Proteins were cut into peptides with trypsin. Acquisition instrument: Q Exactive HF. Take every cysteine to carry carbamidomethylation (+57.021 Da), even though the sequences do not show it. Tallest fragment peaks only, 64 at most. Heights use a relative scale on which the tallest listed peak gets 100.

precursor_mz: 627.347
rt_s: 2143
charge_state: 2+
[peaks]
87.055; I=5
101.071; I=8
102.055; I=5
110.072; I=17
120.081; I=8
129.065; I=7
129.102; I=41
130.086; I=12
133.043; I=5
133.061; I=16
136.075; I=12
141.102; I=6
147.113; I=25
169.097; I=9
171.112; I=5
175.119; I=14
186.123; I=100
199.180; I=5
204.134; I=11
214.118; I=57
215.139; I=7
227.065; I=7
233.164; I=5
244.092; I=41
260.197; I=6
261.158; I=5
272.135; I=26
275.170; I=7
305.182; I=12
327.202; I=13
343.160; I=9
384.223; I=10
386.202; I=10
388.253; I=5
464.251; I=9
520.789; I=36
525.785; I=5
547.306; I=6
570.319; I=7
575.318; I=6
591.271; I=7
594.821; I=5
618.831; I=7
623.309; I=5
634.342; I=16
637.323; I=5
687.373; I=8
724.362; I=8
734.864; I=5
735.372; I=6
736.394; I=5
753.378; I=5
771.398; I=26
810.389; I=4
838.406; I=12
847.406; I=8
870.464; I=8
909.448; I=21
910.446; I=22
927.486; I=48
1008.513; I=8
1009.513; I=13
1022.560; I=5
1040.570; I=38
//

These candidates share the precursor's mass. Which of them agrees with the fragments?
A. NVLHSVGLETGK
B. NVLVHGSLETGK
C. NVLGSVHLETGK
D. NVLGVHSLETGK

D
Matched b and y ions per candidate: 12 for A, 13 for B, 14 for C and 17 for D.

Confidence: confident, 99%
Peaks accounted for: a1+ (87.055), imm. E (102.055), imm. H (110.072), y1-H2O+ (129.102), y1-NH3+ (130.086), y1+ (147.113), internal LG (171.112), a2+ (186.123), y2+ (204.134), b2+ (214.118), y3+ (305.182), b3+ (327.202), b4+ (384.223), y7++ (386.202), y9++ (464.251), y10++ (520.789), b10++ (525.785), y5+ (547.306), y11++ (570.319), p-NH3++ (618.831), y6+ (634.342), y7+ (771.398), y8+ (870.464), y9+ (927.486), y10-H2O+ (1022.560), y10+ (1040.570)
Probably co-isolated: DQVANSSFVER, charge 2, m/z 626.30; its peaks: y1+ (175.119), b2+ (244.092), b3+ (343.160), y6+ (724.362), y7+ (838.406), y9+ (1008.513)